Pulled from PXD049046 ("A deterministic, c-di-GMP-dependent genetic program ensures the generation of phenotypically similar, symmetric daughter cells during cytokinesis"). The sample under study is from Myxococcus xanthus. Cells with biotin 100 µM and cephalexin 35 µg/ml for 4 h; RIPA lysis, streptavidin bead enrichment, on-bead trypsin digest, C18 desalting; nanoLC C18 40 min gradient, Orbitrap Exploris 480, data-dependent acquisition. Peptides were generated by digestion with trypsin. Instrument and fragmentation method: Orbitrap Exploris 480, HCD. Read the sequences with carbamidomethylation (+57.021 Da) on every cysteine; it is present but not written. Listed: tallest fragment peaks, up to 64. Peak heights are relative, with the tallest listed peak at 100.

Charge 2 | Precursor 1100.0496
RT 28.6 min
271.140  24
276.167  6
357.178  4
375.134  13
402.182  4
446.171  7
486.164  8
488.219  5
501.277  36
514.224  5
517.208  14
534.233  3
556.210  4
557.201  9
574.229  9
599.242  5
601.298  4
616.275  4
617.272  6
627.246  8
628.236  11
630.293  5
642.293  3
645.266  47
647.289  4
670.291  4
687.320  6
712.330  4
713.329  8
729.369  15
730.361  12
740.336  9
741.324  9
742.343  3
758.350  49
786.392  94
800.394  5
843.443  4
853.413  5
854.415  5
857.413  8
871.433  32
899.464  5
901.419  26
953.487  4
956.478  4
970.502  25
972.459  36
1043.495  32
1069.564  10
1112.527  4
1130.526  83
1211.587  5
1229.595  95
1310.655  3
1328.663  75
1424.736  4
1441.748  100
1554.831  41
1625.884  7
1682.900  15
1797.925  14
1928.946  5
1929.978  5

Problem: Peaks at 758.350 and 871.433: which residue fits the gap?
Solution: The gap equals 113.083 and corresponds to leucine or isoleucine (L/I), which has a residue mass of 113.084.

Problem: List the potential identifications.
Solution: AAQMDGAILVVSAADGPMPQTR, 99%

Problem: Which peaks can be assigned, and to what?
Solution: b3 271.140; y2 276.167; int. DGAI 357.178; int. QMD 375.134; b4 402.182; int. AQMD 446.171; y4 501.277; b5 517.208; b6-NH3 557.201; b6 574.229; a7 617.272; b7-NH3 628.236; b7 645.266; y6 729.369; b8-H2O 740.336; b8-NH3 741.324; b8 758.350; y7 786.392; a9 843.443; b9-NH3 854.415; b9 871.433; y18++ 899.464; y8 901.419; b10 970.502; y9 972.459; y10 1043.495; b11 1069.564; y11 1130.526; y12-H2O 1211.587; y12 1229.595; y13-H2O 1310.655; y13 1328.663; y14 1441.748; y15 1554.831; y17 1682.900; y18 1797.925; y19 1928.946

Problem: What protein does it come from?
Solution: Elongation factor Tu 2 (tuf2, Q1D776), residues 96 to 117 (not unique: other genes encoding it, 1).

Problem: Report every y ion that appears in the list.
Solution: y2, y4, y6, y7, y8, y9, y10, y11, y12, y13, y14, y15, y17, y18 and y19.

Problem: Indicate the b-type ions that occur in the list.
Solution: b3, b4, b5, b6, b7, b8, b9, b10 and b11.

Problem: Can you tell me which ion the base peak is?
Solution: mz=1441.748; ion=y14; description=the last 14 residues (LVVSAADGPMPQTR), charge 1+